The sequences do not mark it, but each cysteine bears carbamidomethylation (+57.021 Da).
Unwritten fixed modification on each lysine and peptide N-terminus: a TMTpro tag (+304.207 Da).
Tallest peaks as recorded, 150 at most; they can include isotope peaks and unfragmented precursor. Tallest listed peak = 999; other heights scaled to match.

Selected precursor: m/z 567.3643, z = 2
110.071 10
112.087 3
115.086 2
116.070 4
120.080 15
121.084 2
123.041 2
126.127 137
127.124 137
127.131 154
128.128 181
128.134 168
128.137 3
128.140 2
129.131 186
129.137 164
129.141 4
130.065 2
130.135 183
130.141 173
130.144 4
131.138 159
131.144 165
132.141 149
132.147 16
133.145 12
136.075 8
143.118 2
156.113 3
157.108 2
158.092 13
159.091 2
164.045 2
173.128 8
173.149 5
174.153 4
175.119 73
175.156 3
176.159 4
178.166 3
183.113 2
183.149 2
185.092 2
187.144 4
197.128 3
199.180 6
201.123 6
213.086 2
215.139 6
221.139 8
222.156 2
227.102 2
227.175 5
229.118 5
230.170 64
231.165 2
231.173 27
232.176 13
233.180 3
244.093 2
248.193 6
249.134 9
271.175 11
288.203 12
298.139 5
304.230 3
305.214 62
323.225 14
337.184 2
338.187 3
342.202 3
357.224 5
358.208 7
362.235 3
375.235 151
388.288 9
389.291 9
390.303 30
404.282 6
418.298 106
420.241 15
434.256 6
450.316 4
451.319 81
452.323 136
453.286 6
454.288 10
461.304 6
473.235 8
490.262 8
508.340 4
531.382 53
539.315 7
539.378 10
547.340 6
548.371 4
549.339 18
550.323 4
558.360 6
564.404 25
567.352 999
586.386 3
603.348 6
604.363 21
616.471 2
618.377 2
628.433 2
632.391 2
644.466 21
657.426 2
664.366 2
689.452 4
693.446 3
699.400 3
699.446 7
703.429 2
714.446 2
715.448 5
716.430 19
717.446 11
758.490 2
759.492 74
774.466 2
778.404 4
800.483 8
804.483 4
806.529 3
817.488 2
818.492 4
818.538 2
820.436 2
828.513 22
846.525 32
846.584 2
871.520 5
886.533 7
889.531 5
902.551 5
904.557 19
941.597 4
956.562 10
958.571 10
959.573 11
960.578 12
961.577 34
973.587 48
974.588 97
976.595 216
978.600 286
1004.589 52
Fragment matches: 175.119 -> y1+; 288.203 -> y2+; 375.235 -> y3+; 490.262 -> y4+; 603.348 -> y5+; 716.430 -> y6+; 418.298 -> b1+; 531.382 -> b2+; 644.466 -> b3+; 759.492 -> b4+; 846.525 -> b5+; 157.108 -> y1-H2O+; 158.092 -> y1-NH3+; 271.175 -> y2-NH3+; 357.224 -> y3-H2O+; 358.208 -> y3-NH3+; 473.235 -> y4-NH3+; 699.400 -> y6-NH3+; 828.513 -> b5-H2O+; 941.597 -> b6-H2O+; 390.303 -> a1+; 616.471 -> a3+; 558.360 -> parent-H2O++; 342.202 -> LLD internal; 112.087 -> immonium R-NH3; 305.214 -> intact tag; 126.127 -> reporter; 127.124 -> reporter; 127.131 -> reporter; 128.128 -> reporter; 128.134 -> reporter; 128.137 -> reporter; 128.140 -> reporter; 129.131 -> reporter; 129.137 -> reporter; 129.141 -> reporter; 130.135 -> reporter; 130.141 -> reporter; 130.144 -> reporter; 131.138 -> reporter; 131.144 -> reporter; 132.141 -> reporter; 132.147 -> reporter; 133.145 -> reporter
Potential peptides:
* LLLDSIR [leaning, 65%]
* LLIDSLR [doubtful, 30%]
Observed mass: 1132.714 Da

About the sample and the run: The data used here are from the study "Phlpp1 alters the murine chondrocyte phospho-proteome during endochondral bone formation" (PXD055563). The sample originates from Mus musculus. Experimental condition: material: chondrocytes; extract: total protein (unenriched); fraction: 03. The digesting enzyme was trypsin. Acquired on Orbitrap Fusion Lumos.